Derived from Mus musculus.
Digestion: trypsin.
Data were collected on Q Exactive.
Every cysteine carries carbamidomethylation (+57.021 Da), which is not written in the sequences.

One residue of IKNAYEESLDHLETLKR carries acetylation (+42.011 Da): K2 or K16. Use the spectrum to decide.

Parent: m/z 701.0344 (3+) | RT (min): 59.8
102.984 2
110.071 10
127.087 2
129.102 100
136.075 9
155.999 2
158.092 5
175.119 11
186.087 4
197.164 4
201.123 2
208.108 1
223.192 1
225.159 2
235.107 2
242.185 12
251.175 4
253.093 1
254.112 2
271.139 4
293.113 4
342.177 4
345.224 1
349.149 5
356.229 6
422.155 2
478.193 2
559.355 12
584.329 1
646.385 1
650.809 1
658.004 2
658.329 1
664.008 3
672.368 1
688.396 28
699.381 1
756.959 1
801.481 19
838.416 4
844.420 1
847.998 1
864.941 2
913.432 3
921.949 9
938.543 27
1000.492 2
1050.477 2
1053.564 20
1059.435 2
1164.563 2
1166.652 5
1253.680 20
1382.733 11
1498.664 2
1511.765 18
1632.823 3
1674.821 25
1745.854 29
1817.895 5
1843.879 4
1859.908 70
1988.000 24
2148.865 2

When tested against y5 at 688.396, y14 at 1745.854 and y15 at 1859.908, the placement at K16 holds and the placement at K2 does not. The peptide is IKNAYEESLDHLETLK[Acetyl]R, with the modification on K16.

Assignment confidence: high
Peak identities:
y15: 1859.908
y14: 1745.854
y5: 688.396
y7: 938.543
y13: 1674.821
y16: 1988.000
y8: 1053.564
y10: 1253.680
y6: 801.481
y12: 1511.765
y4: 559.355
b2: 242.185
y11: 1382.733
y1: 175.119
imm(H): 110.071
imm(Y): 136.075
y15-NH3++: 921.949
b3: 356.229
y9: 1166.652
int. NAY: 349.149
y1-NH3: 158.092
int. YE: 293.113
int. NA: 186.087
int. YEE: 422.155
int. AY: 235.107
int. NAYE: 478.193
b2-NH3: 225.159
int. SL: 201.123
int. DH: 253.093
y2: 345.224
b11++: 650.809